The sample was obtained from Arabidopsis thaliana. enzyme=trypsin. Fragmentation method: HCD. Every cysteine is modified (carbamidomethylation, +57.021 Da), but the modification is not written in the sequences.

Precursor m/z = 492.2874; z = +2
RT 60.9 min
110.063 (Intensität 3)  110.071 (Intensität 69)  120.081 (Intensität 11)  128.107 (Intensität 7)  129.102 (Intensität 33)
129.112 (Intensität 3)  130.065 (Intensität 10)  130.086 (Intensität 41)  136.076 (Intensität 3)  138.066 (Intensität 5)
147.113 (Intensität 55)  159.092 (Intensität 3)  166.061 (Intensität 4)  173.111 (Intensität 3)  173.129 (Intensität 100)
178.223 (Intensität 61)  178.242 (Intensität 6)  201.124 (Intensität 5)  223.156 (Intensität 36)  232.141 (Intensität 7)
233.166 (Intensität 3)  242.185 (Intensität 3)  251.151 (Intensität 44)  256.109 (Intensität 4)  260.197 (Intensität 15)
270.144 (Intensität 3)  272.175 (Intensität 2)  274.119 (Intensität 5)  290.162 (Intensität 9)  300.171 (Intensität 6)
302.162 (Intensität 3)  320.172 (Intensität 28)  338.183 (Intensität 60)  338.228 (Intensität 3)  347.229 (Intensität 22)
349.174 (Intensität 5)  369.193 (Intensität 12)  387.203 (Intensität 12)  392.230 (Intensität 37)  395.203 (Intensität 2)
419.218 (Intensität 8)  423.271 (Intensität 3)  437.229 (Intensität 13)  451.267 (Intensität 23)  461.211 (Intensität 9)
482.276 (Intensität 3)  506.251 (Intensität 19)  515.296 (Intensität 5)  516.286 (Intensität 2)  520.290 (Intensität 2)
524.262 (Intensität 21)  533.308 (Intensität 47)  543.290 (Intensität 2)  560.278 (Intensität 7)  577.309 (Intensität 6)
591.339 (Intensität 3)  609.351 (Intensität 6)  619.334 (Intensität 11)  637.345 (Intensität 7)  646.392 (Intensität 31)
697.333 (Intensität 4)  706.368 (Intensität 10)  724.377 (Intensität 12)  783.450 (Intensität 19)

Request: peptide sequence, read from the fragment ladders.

The precursor at m/z 492.2874, charge 2+, has a neutral mass of 982.560 Da.

From the C-terminus, the y series, with water plus one proton (19.018) as its origin:
y1 147.113: +128.095 = K
y2 260.197: +113.084 = L/I
y3 347.229: +87.032 = S
y4 533.308: +186.079 = W
y5 646.392: +113.084 = L/I
y6 783.450: +137.058 = H
MH+ exceeds the last y ion by 200.12, corresponding to a mass that would fit L/I + S, or T + V

Starting from a proton (1.007), the b series reads from the N-terminus:
b2 201.124: +200.117 = a mass that would fit L/I + S, or T + V
b3 338.183: +137.059 = H
b4 451.267: +113.084 = L/I
b5 637.345: +186.078 = W
b6 724.377: +87.032 = S
From the final b ion to the full peptide (MH+, water subtracted): 241.18 = a mass that would fit K + L/I

Sequence with mass gaps: <gap 200.117>HLWSLK. Any L could be I.

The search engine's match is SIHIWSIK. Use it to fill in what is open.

- SI: calculated 200.116, observed 200.117
Total: 982.560 Da calculated, 982.560 Da from the precursor.

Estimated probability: 0.99
Peak annotations: y(1) +K (147.113), y(2) +I (260.197), y(3) +S (347.229), y(4) +W (533.308), y(5) +I (646.392), y(6) +H (783.450), y(6)++ (392.230), b(2) +SI (201.124), b(3) +H (338.183), b(4) +I (451.267), b(5) +W (637.345), b(6) +S (724.377), y(1)-H2O (129.102), y(1)-NH3 (130.086), y(2)-H2O (242.185), y(4)-H2O (515.296), y(4)-NH3 (516.286), b(3)-H2O (320.172), b(5)-H2O (619.334), b(6)-H2O (706.368), a(2) (173.129), a(4) (423.271), a(5) (609.351), int IH-CO (223.156), int IH (251.151), int WS-H2O (256.109), int IW-CO (272.175), int WS (274.119), int IW (300.171), int IWS-H2O (369.193), int IWS (387.203), int HIW (437.229), int HIWS (524.262), H immonium (110.071), W immonium (159.092)